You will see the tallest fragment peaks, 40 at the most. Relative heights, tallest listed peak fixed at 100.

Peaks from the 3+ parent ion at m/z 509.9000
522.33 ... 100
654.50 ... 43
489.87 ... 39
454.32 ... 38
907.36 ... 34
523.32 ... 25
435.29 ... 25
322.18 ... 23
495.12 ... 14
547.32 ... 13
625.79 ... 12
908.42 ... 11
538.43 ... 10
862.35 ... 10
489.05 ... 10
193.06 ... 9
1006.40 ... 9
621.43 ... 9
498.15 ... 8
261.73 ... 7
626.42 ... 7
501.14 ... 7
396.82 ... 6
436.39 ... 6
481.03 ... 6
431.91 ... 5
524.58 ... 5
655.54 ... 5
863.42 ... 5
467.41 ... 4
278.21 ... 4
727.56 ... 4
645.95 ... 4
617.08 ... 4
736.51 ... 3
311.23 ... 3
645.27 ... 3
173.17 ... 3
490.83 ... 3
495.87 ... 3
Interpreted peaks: 193.06 -> a1 | 261.73 -> y4²⁺ | 278.21 -> b2 | 311.23 -> y5²⁺ | 322.18 -> y2 | 396.82 -> b6²⁺ | 435.29 -> y3 | 436.39 -> y3 13C | 454.32 -> b7²⁺ | 522.33 -> y4 | 523.32 -> y4 13C | 538.43 -> b9-H2O²⁺ | 547.32 -> b9²⁺ | 621.43 -> y5 | 625.79 -> y10²⁺ | 654.50 -> y11²⁺ | 736.51 -> y6 | 907.36 -> b7 | 908.42 -> b7 13C | 1006.40 -> b8
Putative IDs:
1. [Carbamidomethyl]-YGFHDDDVSIFR: 0.85
Formula: C69H94N18O22 | Calculated mass: 1526.6790 Da | Precursor error: -0.5 ppm | Bond coverage: 7 of 11 | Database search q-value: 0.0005 | Protein match: Iron-sulfur cluster assembly SufBD family protein SAV0846 (SAV0846, Q99VF9) | Residues: 13-24 | Observed mass: 1526.678 Da | Order taken from the database: F3-D6, F11-R12

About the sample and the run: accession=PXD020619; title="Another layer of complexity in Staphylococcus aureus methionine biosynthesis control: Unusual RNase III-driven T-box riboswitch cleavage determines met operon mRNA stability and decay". The specimen is from Staphylococcus aureus subsp. aureus str. Newman. Sample conditions: strain: Newman; material: cells; medium: chemically defined medium without methionine; treatment: methionine addition after methionine deprivation; dose: 10 mM methionine; time: 60 min after methionine addition; method: Orbitrap Elite, label-free. The sample was digested using trypsin. The experiment used CID for fragmentation. Low-resolution MS/MS; allow 0.5 m/z on fragment masses.